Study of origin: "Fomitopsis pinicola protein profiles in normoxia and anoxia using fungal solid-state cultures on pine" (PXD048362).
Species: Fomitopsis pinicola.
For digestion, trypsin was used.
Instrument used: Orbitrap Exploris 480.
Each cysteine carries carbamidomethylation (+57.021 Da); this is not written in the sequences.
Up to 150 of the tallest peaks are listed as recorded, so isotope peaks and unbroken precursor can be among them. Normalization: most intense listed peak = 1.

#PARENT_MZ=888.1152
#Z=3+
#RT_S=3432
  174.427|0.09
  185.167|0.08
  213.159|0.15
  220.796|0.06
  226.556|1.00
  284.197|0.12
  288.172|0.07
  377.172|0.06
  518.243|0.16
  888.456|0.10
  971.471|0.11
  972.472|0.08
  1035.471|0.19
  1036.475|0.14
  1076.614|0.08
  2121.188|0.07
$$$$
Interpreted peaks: 185.167 [a2]; 213.159 [b2]; 284.197 [b3]; 518.243 [y9++]; 1035.471 [y9]; 1036.475 [y9 M+1]; 1076.614 [b10]
Suggested sequence: LVAVTAETKYPDEPLPETAEVM[+15.9949]SR (0.60)
Precursor neutral mass: 2661.324 Da